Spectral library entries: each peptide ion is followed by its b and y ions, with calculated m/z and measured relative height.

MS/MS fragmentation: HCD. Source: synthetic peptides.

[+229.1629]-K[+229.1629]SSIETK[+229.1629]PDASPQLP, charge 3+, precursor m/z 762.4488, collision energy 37
mz: 116.071 | int: 100 | annotation: y1
mz: 229.155 | int: 44 | annotation: y2
mz: 294.218 | int: 17 | annotation: b1++
mz: 337.734 | int: 7 | annotation: b2++
mz: 381.250 | int: 14 | annotation: b3++
mz: 437.792 | int: 12 | annotation: b4++
mz: 502.313 | int: 18 | annotation: b5++
mz: 552.837 | int: 8 | annotation: b6++
mz: 587.428 | int: 40 | annotation: b1
mz: 761.492 | int: 11 | annotation: b3
mz: 762.927 | int: 100 | annotation: y12++
mz: 837.506 | int: 85 | annotation: b9++
mz: 873.024 | int: 37 | annotation: b10++
mz: 916.540 | int: 46 | annotation: b11++
mz: 965.067 | int: 8 | annotation: b12++
mz: 1003.619 | int: 8 | annotation: b5
mz: 1029.096 | int: 35 | annotation: b13++

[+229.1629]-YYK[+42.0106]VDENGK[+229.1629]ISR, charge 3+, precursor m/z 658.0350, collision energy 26
mz: 175.119 | int: 7 | annotation: y1
mz: 262.151 | int: 2 | annotation: y2
mz: 363.705 | int: 3 | annotation: b3++
mz: 375.235 | int: 10 | annotation: y3
mz: 393.234 | int: 6 | annotation: b1
mz: 395.261 | int: 2 | annotation: y5++
mz: 413.239 | int: 15 | annotation: b4++
mz: 452.282 | int: 18 | annotation: y6++
mz: 470.753 | int: 100 | annotation: b5++
mz: 516.804 | int: 100 | annotation: y7++
mz: 535.274 | int: 21 | annotation: b6++
mz: 556.297 | int: 22 | annotation: b2
mz: 574.317 | int: 4 | annotation: y8++
mz: 592.295 | int: 11 | annotation: b7++
mz: 623.851 | int: 3 | annotation: y9++
mz: 708.904 | int: 4 | annotation: y10++
mz: 726.402 | int: 6 | annotation: b3
mz: 790.436 | int: 10 | annotation: y11++
mz: 799.435 | int: 4 | annotation: b9++
mz: 825.471 | int: 3 | annotation: b4
mz: 855.977 | int: 4 | annotation: b10++
mz: 899.493 | int: 7 | annotation: b11++
mz: 940.498 | int: 26 | annotation: b5
mz: 1069.540 | int: 4 | annotation: b6
mz: 1147.627 | int: 1 | annotation: y8

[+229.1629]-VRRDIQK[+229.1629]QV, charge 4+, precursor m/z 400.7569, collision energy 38
mz: 118.086 | int: 14 | annotation: y1
mz: 214.485 | int: 8 | annotation: b3+++
mz: 252.827 | int: 100 | annotation: b4+++
mz: 321.224 | int: 14 | annotation: b3++
mz: 333.208 | int: 14 | annotation: b6+++
mz: 378.738 | int: 22 | annotation: b4++
mz: 422.776 | int: 7 | annotation: y5++
mz: 435.280 | int: 47 | annotation: b5++
mz: 452.294 | int: 26 | annotation: b7+++
mz: 494.980 | int: 8 | annotation: b8+++
mz: 499.309 | int: 22 | annotation: b6++
mz: 603.403 | int: 11 | annotation: y3
mz: 731.461 | int: 5 | annotation: y4
mz: 844.545 | int: 7 | annotation: y5

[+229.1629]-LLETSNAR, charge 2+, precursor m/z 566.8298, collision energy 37
mz: 175.119 | int: 100 | annotation: y1
mz: 246.156 | int: 5 | annotation: y2
mz: 343.254 | int: 28 | annotation: b1
mz: 360.199 | int: 2 | annotation: y3
mz: 447.231 | int: 4 | annotation: y4
mz: 456.338 | int: 11 | annotation: b2
mz: 548.279 | int: 14 | annotation: y5
mz: 585.381 | int: 18 | annotation: b3
mz: 677.321 | int: 9 | annotation: y6
mz: 686.429 | int: 14 | annotation: b4
mz: 773.461 | int: 12 | annotation: b5
mz: 790.405 | int: 21 | annotation: y7
mz: 887.504 | int: 11 | annotation: b6

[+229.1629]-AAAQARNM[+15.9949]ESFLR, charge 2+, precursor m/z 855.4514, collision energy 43
mz: 175.119 | int: 100 | annotation: y1
mz: 288.203 | int: 10 | annotation: y2
mz: 301.207 | int: 49 | annotation: b1
mz: 372.244 | int: 42 | annotation: b2
mz: 399.743 | int: 6 | annotation: b6++
mz: 435.271 | int: 11 | annotation: y3
mz: 443.282 | int: 36 | annotation: b3
mz: 456.764 | int: 5 | annotation: b7++
mz: 522.303 | int: 35 | annotation: y4
mz: 530.282 | int: 7 | annotation: b8++
mz: 571.340 | int: 40 | annotation: b4
mz: 642.377 | int: 25 | annotation: b5
mz: 651.346 | int: 15 | annotation: y5
mz: 798.478 | int: 10 | annotation: b6
mz: 912.521 | int: 3 | annotation: b7